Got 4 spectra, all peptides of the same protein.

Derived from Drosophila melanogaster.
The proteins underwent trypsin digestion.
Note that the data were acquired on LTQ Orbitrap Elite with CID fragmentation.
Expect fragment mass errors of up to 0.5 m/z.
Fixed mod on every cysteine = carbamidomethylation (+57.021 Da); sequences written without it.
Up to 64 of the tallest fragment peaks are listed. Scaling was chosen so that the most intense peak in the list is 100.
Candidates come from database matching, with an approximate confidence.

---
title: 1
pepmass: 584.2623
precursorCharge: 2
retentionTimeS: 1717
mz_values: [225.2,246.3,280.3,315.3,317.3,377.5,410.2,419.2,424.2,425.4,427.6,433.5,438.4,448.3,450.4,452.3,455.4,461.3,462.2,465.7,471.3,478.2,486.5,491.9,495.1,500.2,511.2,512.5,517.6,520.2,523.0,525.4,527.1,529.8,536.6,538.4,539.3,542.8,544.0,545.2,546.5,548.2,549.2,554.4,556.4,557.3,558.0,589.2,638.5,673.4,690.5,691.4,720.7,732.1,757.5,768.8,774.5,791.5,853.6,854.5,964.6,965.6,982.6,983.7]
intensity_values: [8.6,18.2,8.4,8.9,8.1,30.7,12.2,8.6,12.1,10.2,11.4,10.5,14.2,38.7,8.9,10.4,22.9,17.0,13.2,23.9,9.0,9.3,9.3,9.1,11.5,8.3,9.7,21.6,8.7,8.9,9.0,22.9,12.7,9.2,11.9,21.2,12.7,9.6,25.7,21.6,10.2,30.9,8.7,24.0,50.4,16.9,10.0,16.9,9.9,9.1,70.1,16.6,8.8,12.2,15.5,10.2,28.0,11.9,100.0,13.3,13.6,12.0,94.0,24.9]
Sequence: GQEYQNAMAR [99%]
Labelled peaks: {"y2": 246.3, "b3": 315.3, "y3": 377.5, "y7^2": 427.6, "y4": 448.3, "a4": 450.4, "b4-NH3": 461.3, "b4": 478.2, "y8^2": 491.9, "y6": 690.5, "y6 M+1": 691.4, "b7": 791.5, "y7": 853.6, "y7 M+1": 854.5, "y8-H2O": 964.6, "y8": 982.6, "y8 M+1": 983.7}

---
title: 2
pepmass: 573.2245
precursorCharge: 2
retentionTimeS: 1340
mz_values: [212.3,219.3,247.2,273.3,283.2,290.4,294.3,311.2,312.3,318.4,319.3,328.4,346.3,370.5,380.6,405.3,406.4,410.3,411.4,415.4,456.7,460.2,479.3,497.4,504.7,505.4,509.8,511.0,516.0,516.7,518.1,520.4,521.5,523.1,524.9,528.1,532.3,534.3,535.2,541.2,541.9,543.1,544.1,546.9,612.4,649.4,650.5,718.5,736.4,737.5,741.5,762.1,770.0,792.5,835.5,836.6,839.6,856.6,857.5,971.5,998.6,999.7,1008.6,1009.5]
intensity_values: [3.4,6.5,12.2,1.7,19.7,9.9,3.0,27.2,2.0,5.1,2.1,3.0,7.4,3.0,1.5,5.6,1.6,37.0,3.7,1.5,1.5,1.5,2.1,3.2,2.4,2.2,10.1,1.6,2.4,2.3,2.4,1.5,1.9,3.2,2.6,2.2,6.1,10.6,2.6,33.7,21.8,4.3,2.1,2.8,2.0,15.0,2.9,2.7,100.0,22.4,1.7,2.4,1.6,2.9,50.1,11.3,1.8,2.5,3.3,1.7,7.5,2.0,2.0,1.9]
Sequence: M[+15.9949]YVSDEDDR [99%]
Labelled peaks: {"a2": 283.2, "y2": 290.4, "b2": 311.2, "y3": 405.3, "y3 M+1": 406.4, "b3": 410.3, "b3 M+1": 411.4, "b4-H2O": 479.3, "b4": 497.4, "y4": 534.3, "y4 M+1": 535.2, "b5": 612.4, "y5": 649.4, "y5 M+1": 650.5, "y6-H2O": 718.5, "y6": 736.4, "y6 M+1": 737.5, "y7": 835.5, "y7 M+1": 836.6, "b8": 971.5, "y8": 998.6, "y8 M+1": 999.7}

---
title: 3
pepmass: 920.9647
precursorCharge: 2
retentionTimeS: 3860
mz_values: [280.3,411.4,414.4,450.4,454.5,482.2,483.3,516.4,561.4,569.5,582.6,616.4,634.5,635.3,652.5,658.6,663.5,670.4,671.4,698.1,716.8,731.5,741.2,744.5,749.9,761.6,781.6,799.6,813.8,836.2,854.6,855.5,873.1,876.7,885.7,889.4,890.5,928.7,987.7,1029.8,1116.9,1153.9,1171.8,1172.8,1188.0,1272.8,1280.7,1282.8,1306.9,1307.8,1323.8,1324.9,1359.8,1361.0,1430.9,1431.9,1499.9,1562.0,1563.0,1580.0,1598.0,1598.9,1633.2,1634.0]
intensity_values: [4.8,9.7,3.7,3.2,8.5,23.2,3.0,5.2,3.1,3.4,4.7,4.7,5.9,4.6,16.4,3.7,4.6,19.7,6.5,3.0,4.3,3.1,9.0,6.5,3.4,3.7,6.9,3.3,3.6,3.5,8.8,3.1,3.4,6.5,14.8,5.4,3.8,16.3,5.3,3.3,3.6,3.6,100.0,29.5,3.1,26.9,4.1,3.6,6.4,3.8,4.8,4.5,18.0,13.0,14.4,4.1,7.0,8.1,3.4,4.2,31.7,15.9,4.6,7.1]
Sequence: AHAMASTPSPSEIFAVPK [99%]
Labelled peaks: {"b3": 280.3, "b4": 411.4, "y4": 414.4, "a5": 454.5, "b5": 482.2, "b5 M+1": 483.3, "y5": 561.4, "b6": 569.5, "b7-H2O": 652.5, "b7": 670.4, "b7 M+1": 671.4, "b15-H2O^2": 741.2, "y15^2": 781.6, "b9": 854.6, "b9 M+1": 855.5, "y17^2": 885.7, "y9": 987.7, "y11-H2O": 1153.9, "y11": 1171.8, "y11 M+1": 1172.8, "y12": 1272.8, "b13": 1280.7, "y13": 1359.8, "y13 M+1": 1361.0, "y14": 1430.9, "y14 M+1": 1431.9, "y15": 1562.0, "y15 M+1": 1563.0, "b16-H2O": 1580.0, "b16": 1598.0, "b16 M+1": 1598.9}

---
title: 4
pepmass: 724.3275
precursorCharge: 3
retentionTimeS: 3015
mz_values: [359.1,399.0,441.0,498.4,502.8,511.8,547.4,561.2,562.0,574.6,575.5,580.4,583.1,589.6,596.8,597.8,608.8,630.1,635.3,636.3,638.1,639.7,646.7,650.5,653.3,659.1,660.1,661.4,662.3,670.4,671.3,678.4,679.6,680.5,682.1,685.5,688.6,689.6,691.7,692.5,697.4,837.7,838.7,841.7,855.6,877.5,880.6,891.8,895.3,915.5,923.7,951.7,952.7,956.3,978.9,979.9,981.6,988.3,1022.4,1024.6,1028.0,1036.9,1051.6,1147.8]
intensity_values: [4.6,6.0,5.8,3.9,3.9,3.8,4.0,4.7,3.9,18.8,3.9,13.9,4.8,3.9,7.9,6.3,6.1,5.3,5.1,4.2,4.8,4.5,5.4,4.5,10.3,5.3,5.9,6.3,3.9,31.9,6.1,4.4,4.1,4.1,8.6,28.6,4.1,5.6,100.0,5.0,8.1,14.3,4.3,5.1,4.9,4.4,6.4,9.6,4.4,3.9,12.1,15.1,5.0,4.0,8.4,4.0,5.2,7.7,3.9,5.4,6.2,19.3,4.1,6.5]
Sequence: VPEGDHIM[+15.9949]EPVAYHCICK [99%]
Labelled peaks: {"b5": 498.4, "y9^2": 574.6, "y4": 580.4, "b6": 635.3, "y16-H2O^3": 653.3, "y17^3": 691.7, "y13^2": 837.7, "y6": 880.6, "y15^2": 923.7, "y7": 951.7, "y7 M+1": 952.7, "y16^2": 988.3, "b9": 1024.6, "y17^2": 1036.9, "y9": 1147.8}

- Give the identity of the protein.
  Protein timeless (tim, P49021).

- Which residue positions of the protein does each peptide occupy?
  GQEYQNAMAR (314-323), VPEGDHIMEPVAYHCICK (1031-1048), AHAMASTPSPSEIFAVPK (1172-1189), MYVSDEDDR (1378-1386).

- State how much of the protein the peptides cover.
  The peptides cover 55 of the 1398 residues, i.e. 4%.